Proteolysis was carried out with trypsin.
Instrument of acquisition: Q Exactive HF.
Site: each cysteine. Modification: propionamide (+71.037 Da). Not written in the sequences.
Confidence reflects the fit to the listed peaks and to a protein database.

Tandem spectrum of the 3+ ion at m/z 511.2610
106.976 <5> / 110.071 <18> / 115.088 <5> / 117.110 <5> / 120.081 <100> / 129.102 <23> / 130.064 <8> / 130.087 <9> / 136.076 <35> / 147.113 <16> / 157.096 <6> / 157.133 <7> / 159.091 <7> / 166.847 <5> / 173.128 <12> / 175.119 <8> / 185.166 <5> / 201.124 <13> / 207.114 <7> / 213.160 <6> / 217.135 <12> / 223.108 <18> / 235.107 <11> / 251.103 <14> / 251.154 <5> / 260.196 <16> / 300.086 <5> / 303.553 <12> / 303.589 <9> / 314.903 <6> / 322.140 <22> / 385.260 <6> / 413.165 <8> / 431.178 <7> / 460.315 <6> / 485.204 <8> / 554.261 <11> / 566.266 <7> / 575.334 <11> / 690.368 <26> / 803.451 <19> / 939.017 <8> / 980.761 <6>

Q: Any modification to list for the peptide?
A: No reportable modification.

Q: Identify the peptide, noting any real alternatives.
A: SYAYPFLDDSIIK
Probability correct: 99%

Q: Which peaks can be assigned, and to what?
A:
m/z 120.081: imm F
m/z 129.102: y1-H2O
m/z 130.087: y1-NH3
m/z 136.076: imm Y
m/z 147.113: y1
m/z 173.128: int(SI-CO)
m/z 201.124: int(SI)
m/z 207.114: int(YA-CO)
m/z 223.108: a2
m/z 235.107: int(YA)
m/z 251.103: b2
m/z 260.196: y2
m/z 322.140: b3
m/z 431.178: int(LDDS)
m/z 460.315: y4
m/z 485.204: b4
m/z 575.334: y5
m/z 690.368: y6
m/z 803.451: y7

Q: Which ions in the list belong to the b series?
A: b2, b3 and b4.

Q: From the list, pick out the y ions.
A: y1, y2, y4, y5, y6 and y7.

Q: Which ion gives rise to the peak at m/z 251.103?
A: The ion b2 accounts for m/z 251.103: the first 2 residues (SY), charge 1+.